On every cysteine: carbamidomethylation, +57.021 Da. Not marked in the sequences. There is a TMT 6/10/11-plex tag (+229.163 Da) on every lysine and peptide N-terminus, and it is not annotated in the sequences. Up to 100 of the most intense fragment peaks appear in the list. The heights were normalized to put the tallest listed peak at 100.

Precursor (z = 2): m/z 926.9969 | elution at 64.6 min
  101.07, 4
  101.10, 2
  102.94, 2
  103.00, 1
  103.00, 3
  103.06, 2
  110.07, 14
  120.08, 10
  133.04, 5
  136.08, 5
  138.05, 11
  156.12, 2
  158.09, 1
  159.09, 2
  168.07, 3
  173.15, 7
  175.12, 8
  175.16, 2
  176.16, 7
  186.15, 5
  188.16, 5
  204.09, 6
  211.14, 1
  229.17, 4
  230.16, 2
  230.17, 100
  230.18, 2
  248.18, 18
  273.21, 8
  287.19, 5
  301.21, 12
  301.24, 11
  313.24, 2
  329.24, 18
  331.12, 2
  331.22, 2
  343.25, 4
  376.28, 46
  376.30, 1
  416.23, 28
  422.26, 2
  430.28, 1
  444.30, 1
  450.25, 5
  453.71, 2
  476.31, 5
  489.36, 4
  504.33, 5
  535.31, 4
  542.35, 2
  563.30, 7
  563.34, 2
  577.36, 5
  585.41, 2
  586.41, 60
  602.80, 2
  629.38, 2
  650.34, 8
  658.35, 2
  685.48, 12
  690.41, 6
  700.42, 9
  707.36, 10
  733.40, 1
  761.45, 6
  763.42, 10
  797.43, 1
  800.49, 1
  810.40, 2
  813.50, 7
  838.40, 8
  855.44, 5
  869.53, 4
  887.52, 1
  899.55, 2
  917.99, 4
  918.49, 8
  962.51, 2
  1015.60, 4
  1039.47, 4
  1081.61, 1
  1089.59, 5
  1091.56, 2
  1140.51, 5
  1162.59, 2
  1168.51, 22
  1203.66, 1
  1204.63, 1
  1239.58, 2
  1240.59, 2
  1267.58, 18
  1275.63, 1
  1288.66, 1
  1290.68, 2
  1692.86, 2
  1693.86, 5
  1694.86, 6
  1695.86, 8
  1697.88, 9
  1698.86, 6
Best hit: ADFSGMSNEVPLK (0.99)
Theoretical neutral mass: 1851.9806 Da
Mass error: -0.7 ppm
Taxon: Oreochromis niloticus
Neutral mass: 1851.979 Da
Peaks accounted for: immonium F (120.08); tag ion (230.17); a1 (273.21); b1 (301.21); internal SNE (331.12); y1 (376.28); b2 (416.23); y2 (489.36); a3 (535.31); b3 (563.30); y3 (586.41); b4 (650.34); y4 (685.48); b5 (707.36); a6 (810.40); b6 (838.40); parent-H2O++ (917.99); parent-NH3++ (918.49); y7 (1015.60); b8 (1039.47); a9 (1140.51); b9 (1168.51); y9 (1203.66); a10 (1239.58); a10 13C (1240.59); b10 (1267.58); y10 (1290.68)

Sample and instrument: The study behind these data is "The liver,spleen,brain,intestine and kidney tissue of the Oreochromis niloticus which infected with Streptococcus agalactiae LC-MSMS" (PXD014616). Sample source (organism): Oreochromis niloticus niloticus. Conditions of this sample: fraction: 10. Protein digestion was performed with trypsin. Run on Q Exactive, fragmented with HCD.